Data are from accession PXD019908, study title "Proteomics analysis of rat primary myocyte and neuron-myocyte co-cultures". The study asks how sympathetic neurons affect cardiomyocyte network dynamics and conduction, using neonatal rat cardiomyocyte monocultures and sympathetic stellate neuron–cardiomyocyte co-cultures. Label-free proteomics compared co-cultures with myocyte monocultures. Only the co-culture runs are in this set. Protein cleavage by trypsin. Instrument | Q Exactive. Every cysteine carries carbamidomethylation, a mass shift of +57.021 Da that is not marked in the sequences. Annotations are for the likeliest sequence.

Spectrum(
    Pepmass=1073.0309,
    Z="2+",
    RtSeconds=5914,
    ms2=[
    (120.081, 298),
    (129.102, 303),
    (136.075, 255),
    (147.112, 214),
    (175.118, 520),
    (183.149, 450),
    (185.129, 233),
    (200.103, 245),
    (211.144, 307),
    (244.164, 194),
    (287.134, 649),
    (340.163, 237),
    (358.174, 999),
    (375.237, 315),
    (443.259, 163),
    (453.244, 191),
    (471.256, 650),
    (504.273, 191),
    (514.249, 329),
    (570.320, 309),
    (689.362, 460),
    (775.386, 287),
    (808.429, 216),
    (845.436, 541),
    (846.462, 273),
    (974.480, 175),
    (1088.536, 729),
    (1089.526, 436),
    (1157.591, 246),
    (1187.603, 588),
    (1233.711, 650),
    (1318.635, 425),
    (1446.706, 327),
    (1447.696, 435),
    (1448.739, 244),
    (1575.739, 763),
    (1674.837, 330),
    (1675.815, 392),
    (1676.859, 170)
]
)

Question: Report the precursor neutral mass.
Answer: The calculation (m/z − 1.00728) × 2 returns 2144.047 Da.

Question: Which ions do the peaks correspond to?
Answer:
y1 175.118
y3 375.237
y4 504.273
y6 689.362
y8 845.436
y9 974.480
y10 1088.536
y11 1187.603
y12 1318.635
y13 1446.706
y14 1575.739
y15 1674.837
b3 287.134
b4 358.174
b5 471.256
b6 570.320
b4-18 340.163
b5-18 453.244
a5 443.259
AL internal 185.129
AQ internal 200.103

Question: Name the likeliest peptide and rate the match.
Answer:
* SAQALVEQMVNEGVNAESIR | confident

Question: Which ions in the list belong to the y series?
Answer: y1, y3, y4, y6, y8, y9, y10, y11, y12, y13, y14 and y15.

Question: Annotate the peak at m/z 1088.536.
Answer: That peak, m/z 1088.536, is y10: the last 10 residues (NEGVNAESIR), charge 1+.